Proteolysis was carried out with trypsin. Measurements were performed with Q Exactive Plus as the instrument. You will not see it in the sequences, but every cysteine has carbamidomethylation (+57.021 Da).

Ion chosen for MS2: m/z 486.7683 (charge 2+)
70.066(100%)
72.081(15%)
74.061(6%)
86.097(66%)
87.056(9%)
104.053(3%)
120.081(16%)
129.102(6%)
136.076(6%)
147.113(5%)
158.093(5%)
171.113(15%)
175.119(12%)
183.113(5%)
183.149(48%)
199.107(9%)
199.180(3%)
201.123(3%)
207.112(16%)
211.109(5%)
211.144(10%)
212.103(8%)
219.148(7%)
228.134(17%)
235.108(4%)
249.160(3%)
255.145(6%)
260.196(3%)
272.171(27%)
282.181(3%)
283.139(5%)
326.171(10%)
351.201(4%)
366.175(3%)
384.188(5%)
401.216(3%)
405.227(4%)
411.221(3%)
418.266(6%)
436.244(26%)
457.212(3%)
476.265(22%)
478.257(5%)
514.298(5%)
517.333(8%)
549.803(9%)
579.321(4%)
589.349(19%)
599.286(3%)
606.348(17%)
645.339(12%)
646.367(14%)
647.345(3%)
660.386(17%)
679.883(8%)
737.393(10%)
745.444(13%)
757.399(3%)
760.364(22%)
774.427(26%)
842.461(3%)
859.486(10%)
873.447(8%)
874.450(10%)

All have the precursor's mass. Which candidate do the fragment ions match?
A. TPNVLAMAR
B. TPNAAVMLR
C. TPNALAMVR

C = TPNALAMVR. Totals of matched b and y ions: 5 for A, 7 for B and 9 for C.

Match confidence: confident, 99%
Assignments:
175.12  y1
405.23  y3
476.27  y4
589.35  y5
660.39  y6
774.43  y7
436.24  y8^2
199.11  b2
384.19  b4
158.09  y1-17
757.40  y7-17
366.18  b4-18
74.06  a1
171.11  a2
478.26  precursor-17^2
212.10  int(PN)
283.14  int(PNA)
70.07  P immonium
72.08  V immonium
86.10  L/I immonium
87.06  N immonium
104.05  M immonium